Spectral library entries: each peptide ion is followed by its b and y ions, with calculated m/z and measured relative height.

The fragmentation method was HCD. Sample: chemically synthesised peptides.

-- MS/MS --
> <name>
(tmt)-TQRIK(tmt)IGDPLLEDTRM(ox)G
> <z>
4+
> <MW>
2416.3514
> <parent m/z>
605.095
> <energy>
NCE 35
m/e  height  ion
457.62  10000  b8^3
480.22  600  y4
489.97  400  b9^3
527.67  800  b10^3
565.36  400  b11^3
595.25  200  y5
608.38  400  b12^3
646.72  900  b13^3
685.93  500  b8^2
724.29  200  y6
791.00  200  b10^2
837.38  200  y7
1047.51  300  y9

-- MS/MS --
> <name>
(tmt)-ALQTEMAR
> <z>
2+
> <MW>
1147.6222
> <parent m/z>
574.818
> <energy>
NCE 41
m/e  height  ion
175.12  10000  y1
246.16  500  y2
301.21  2700  b1
377.20  1700  y3
414.29  1899  b2
542.35  2800  b3
607.29  800  y5
643.40  1600  b4
735.35  900  y6
772.44  3799  b5
848.43  1300  y7
903.48  900  b6

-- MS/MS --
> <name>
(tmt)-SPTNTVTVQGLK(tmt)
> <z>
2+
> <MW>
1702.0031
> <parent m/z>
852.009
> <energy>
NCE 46
m/e  height  ion
317.20  10000  b1
376.28  7202  y1
414.26  200  b2
487.32  1100  y7^2
489.36  1600  y2
515.30  1899  b3
546.38  3999  y3
629.35  4600  b4
674.44  2300  y4
730.39  3899  b5
773.51  1100  y5
829.46  1899  b6
874.56  1100  y6
930.51  1400  b7
973.62  200  y7
1029.58  200  b8
1157.64  100  b9
1214.66  100  b10

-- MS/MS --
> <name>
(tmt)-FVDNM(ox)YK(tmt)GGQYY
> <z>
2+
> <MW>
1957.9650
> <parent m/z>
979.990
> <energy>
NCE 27
m/e  height  ion
345.14  300  y2
377.24  3000  b1
473.20  100  y3
476.31  2600  b2
591.33  10000  b3
686.87  2500  b7^2
705.38  1200  b4
715.38  1000  b8^2
743.89  900  b9^2
807.92  5098  b10^2
852.41  600  b5
889.45  5498  b11^2
944.50  2000  y6
1015.48  500  b6
1107.57  1300  y7
1254.60  300  y8
1368.65  2700  y9
1483.67  1100  y10
1486.78  100  b9
1582.74  900  y11

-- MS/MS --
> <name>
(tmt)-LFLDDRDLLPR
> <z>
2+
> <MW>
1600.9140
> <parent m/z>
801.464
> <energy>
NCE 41
m/e  height  ion
175.12  5098  y1
272.17  4600  y2
343.25  7900  b1
442.75  700  y7^2
490.32  3601  b2
498.34  10000  y4
552.80  2400  b7^2
603.41  1899  b3
609.34  800  b8^2
613.37  2500  y5
714.41  800  b10^2
718.43  5298  b4
769.47  800  y6
833.46  3101  b5
1104.59  2000  b7

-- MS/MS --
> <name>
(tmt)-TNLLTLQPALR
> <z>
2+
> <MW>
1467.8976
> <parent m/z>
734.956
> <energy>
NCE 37
m/e  height  ion
175.12  10000  y1
288.20  1000  y2
331.22  4333  b1
445.26  6001  b2
456.29  5000  y4
558.34  7334  b3
584.35  1333  y5
671.43  6333  b4
697.44  2000  y6
772.48  7334  b5
798.48  3999  y7
885.56  3333  b6
911.57  3667  y8
1013.62  4333  b7
1024.65  1666  y9
1138.69  3000  y10
1181.71  333  b9
1294.79  1000  b10

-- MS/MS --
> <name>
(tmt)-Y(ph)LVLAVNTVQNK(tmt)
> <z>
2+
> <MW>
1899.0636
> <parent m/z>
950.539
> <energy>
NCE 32
m/e  height  ion
376.28  4900  y1
473.20  5498  b1
490.32  4900  y2
586.28  5698  b2
618.38  6802  y3
685.35  10000  b3
717.45  2500  y4
798.44  8901  b4
818.49  2700  y5
869.47  7598  b5
932.54  8101  y6
968.54  5601  b6
1031.60  4500  y7
1082.58  1899  b7
1102.64  6201  y8
1183.63  500  b8
1215.73  4800  y9
1282.70  400  b9
1314.79  1801  y10
1410.76  800  b10
1427.88  1300  y11
1524.80  600  b11

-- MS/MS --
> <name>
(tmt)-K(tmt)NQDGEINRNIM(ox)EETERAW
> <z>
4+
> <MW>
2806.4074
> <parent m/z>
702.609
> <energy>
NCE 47
m/e  height  ion
205.10  3301  y1
276.13  1300  y2
294.22  1400  b1^2
351.24  1600  b2^2
415.27  1500  b3^2
432.24  3101  y3
472.78  7900  b4^2
501.29  2600  b5^2
505.29  1200  b9^3
543.30  1400  b10^3
561.28  1600  y4
565.81  10000  b6^2
581.00  400  b11^3
587.43  1000  b1
622.36  2000  b7^2
662.33  2100  y5
679.38  2100  b8^2
791.37  1600  y6
814.45  200  b10^2
920.41  1100  y7
944.56  600  b4
1130.62  700  b6

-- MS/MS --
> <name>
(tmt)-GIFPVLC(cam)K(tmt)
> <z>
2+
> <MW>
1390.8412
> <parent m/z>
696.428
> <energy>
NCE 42
m/e  height  ion
287.19  7998  b1
376.28  3799  y1
400.28  10000  b2
423.26  200  y5^2
536.31  4800  y2
547.34  7700  b3
644.40  1100  b4
649.39  4700  y3
743.47  2500  b5
748.46  1100  y4
845.51  6499  y5
856.55  900  b6
992.58  1600  y6
1016.58  200  b7
1105.66  300  y7

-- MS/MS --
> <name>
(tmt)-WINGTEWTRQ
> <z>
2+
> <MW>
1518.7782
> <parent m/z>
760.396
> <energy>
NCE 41
m/e  height  ion
147.08  1899  y1
303.18  1400  y2
404.23  1000  y3
416.25  10000  b1
529.33  3000  b2
590.30  2800  y4
643.38  2300  b3
687.36  1500  b9^2
700.40  1700  b4
719.35  500  y5
801.45  2800  b5
820.39  400  y6
877.42  1300  y7
930.49  4600  b6
991.46  2200  y8
1104.54  2300  y9
1116.57  600  b7

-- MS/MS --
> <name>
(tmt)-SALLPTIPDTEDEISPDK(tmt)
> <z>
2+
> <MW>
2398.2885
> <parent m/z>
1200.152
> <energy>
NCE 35
m/e  height  ion
317.20  1100  b1
376.28  4299  y1
388.24  3601  b2
491.30  200  y2
501.32  10000  b3
588.36  4299  y3
614.41  9902  b4
675.39  3501  y4
711.46  300  b5
737.86  200  y11^2
788.47  1000  y5
812.51  2200  b6
917.51  1500  y6
925.59  1500  b7
1032.54  800  y7
1137.67  300  b9
1161.58  300  y8
1262.63  1300  y9
1377.66  200  y10
1474.71  4500  y11
1482.79  200  b12
1587.80  400  y12
1611.83  200  b13
1688.84  200  y13
1724.92  100  b14
1785.90  2800  y14
1811.95  100  b15
1898.98  200  y15

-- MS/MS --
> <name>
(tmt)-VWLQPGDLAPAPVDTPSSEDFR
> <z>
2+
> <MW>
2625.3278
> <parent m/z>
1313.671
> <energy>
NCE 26
m/e  height  ion
175.12  600  y1
322.19  6602  y2
329.24  2500  b1
437.21  500  y3
515.32  1899  b2
566.26  100  y4
628.40  3301  b3
653.29  100  y5
740.32  100  y6
756.46  10000  b4
837.37  1200  y7
853.51  200  b5
910.53  200  b6
935.94  500  y18^2
938.42  6299  y8
999.97  200  y19^2
1025.56  3601  b7
1053.45  400  y9
1138.65  1100  b8
1149.56  400  y21^2
1209.68  2800  b9
1249.57  1200  y11
1377.77  700  b11
1417.66  1899  y13
1488.70  500  y14
1573.89  200  b13
1601.78  1000  y15
1688.92  1000  b14
1789.97  100  b15
1870.88  800  y18

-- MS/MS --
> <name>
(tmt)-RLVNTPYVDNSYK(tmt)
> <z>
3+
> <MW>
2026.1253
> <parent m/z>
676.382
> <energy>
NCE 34
m/e  height  ion
193.64  200  b1^2
299.72  100  b3^2
313.69  100  y3^2
356.74  1000  b4^2
376.28  4900  y1
386.27  400  b1
407.26  2300  b5^2
455.79  2400  b6^2
537.32  8901  b7^2
539.34  4800  y2
586.85  3999  b8^2
598.42  300  b3
607.82  800  y8^2
626.37  3999  y3
644.37  10000  b9^2
658.34  200  y9^2
701.39  2500  b10^2
712.47  500  b4
740.41  4399  y4
744.90  1400  b11^2
813.51  900  b5
826.44  200  b12^2
855.44  5298  y5
954.51  1700  y6
1073.63  1100  b7
1117.57  500  y7
1172.70  300  b8
1214.63  600  y8
1287.73  300  b9